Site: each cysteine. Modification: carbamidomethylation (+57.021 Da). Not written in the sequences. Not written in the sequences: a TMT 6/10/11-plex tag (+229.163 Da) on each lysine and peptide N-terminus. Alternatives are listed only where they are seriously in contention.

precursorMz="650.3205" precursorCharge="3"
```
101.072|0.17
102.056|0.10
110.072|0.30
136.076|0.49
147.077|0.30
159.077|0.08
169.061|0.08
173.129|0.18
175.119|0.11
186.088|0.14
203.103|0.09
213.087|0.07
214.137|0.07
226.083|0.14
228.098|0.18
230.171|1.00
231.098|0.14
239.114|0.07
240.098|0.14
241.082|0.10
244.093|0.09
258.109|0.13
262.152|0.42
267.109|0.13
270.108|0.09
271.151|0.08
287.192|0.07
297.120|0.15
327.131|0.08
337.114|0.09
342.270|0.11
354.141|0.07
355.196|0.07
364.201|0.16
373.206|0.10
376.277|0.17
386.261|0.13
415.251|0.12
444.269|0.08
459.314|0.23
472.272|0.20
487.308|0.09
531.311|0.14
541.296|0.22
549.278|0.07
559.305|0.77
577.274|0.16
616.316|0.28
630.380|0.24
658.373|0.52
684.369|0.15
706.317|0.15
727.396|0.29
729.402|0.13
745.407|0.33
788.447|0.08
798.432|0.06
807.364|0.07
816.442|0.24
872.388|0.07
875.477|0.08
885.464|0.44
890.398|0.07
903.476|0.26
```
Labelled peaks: 147.077 is y1; 287.192 is b1; 415.251 is b2; 472.272 is b3; 559.305 is b4; 658.373 is b5; 745.407 is b6; 816.442 is b7; 903.476 is b8; 258.109 is y2-H2O; 541.296 is b4-H2O; 727.396 is b6-H2O; 798.432 is b7-H2O; 885.464 is b8-H2O; 531.311 is a4; 630.380 is a5; 788.447 is a7; 875.477 is a8; 373.206 is ASIT internal; 101.072 is immonium Q; 102.056 is immonium E; 230.171 is intact tag
Leading candidate: GQGSVSASITEGQQNEQ
Confidence in the match: very high
Next best: none found
Precursor mass error: +3.1 ppm; Backbone bonds with an ion: 9 of 16; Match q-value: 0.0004; Source protein: Protein SEC13 homolog (Sec13, Q9D1M0); Residues whose order the peaks leave open: I9-E16

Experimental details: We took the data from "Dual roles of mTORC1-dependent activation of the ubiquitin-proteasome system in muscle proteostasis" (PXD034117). Sample origin: Mus musculus. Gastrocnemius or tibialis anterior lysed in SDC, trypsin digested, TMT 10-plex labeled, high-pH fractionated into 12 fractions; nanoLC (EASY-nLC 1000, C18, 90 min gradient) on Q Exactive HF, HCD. Experimental condition: material: skeletal muscle. The digestion used trypsin. Analysis was carried out on Q Exactive HF.